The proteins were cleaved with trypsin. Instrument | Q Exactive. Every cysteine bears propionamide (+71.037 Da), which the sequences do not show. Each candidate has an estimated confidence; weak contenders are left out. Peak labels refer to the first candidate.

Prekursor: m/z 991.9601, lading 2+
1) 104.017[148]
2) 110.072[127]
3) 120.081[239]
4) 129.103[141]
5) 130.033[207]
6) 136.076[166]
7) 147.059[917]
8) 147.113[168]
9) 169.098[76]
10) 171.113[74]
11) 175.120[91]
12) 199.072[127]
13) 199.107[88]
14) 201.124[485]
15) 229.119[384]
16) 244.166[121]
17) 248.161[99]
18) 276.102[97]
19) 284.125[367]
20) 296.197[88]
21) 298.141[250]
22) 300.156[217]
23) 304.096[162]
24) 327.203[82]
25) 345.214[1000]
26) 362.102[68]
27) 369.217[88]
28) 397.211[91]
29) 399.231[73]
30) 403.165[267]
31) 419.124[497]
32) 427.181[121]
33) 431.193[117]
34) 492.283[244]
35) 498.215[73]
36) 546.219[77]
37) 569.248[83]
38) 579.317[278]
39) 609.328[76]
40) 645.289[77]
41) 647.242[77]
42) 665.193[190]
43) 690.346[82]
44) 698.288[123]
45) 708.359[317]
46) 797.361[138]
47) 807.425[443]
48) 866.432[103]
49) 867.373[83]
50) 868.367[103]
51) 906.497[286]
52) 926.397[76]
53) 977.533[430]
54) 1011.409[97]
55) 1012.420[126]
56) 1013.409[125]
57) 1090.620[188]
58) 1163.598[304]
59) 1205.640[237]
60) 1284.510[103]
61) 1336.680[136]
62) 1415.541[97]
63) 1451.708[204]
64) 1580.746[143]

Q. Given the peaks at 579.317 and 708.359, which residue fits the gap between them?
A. The two peaks differ by 129.042; this matches glutamate (E), residue mass 129.043.

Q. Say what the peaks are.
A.
- 345.214: y3
- 419.124: internal-CED
- 201.124: a2
- 807.425: y7
- 977.533: y9
- 229.119: b2
- 708.359: y6
- 906.497: y8
- 579.317: y5
- 403.165: b3
- 492.283: y4
- 120.081: immonium F
- 1205.640: y11
- 300.156: internal-DLA
- 1451.708: y13
- 1090.620: y10
- 147.113: y1
- 304.096: internal-CE
- 1580.746: y14
- 129.103: y1-H2O
- 1336.680: y12
- 431.193: internal-MDLA
- 248.161: y2
- 276.102: internal-CE-CO
- 199.107: internal-PT
- 327.203: y3-H2O
- 690.346: y6-H2O
- 647.242: b5
- 171.113: internal-AV
- 362.102: internal-DMD

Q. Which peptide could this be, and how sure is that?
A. DLCEDMDLAVVESFPTK
P(correct): 99%
Competing matches: -

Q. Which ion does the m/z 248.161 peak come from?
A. The peak at m/z 248.161 belongs to y2, i.e. the last 2 residues (TK), charge 1+.

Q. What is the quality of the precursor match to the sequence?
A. Using the theoretical m/z of 991.9579, one obtains an error of +2.2 ppm.

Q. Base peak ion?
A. The ion observed at m/z 345.214 is y3. It represents the last 3 residues (PTK), charge 1+.

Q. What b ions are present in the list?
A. b2, b3 and b5.